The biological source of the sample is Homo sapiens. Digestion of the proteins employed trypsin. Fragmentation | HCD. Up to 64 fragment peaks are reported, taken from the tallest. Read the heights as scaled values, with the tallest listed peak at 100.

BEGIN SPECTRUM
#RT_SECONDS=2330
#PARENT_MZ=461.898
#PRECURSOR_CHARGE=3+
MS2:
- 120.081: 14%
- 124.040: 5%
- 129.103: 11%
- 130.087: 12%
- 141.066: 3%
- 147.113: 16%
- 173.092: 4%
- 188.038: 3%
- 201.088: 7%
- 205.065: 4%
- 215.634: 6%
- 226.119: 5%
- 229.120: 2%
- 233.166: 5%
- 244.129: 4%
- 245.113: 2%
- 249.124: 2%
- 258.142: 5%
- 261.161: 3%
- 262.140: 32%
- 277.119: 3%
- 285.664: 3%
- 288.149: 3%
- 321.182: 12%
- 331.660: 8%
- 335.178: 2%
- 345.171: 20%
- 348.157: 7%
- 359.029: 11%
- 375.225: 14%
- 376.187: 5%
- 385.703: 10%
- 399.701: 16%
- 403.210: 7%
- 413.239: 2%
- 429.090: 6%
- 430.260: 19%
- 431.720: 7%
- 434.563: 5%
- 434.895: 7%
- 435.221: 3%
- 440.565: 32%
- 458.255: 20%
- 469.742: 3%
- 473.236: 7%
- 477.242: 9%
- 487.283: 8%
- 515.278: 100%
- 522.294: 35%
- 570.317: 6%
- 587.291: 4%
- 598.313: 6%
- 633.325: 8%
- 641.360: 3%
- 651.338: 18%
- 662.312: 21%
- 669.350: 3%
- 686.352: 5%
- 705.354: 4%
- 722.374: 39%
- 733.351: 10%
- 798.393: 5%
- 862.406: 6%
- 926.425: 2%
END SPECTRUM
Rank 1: RMGIGM(+15.99)AEFLDK
Probability: 0.99
Formula: C59H98N16O18S2 | Share of listed intensity explained: 77% | Backbone bonds with an ion: 10 of 11 | Protein match: Squalene synthase (FDFT1, P37268) | Location: 149-160 | Protein's organism: Homo sapiens | Observed mass: 1382.672 Da | Order not fixed by the main ion series: R1-M2
Fragment matches: 515.278 -> b5 | 722.374 -> y6 | 522.294 -> y4 | 262.140 -> y2 | 440.565 -> p-CH4SO³⁺ | 662.312 -> b6 | 458.255 -> b4 | 345.171 -> b3 | 430.260 -> a4 | 651.338 -> y5 | 147.113 -> y1 | 375.225 -> y3 | 120.081 -> imm. F | 130.087 -> y1-NH3 | 129.103 -> y1-H2O | 733.351 -> b7 | 633.325 -> y5-H2O | 487.283 -> a5 | 331.660 -> b6²⁺ | 348.157 -> internal AEF | 201.088 -> internal AE | 598.313 -> b6-CH4SO | 798.393 -> b8-CH4SO | 376.187 -> internal FLD | 258.142 -> b5²⁺ | 233.166 -> internal FL-CO | 705.354 -> y6-NH3 | 205.065 -> internal GM(+15.99) | 244.129 -> y2-H2O | 173.092 -> internal AE-CO | 288.149 -> b2 | 669.350 -> b7-CH4SO | 261.161 -> internal FL | 277.119 -> internal EF | 245.113 -> y2-NH3 | 229.120 -> internal LD | 926.425 -> y8 | 249.124 -> internal EF-CO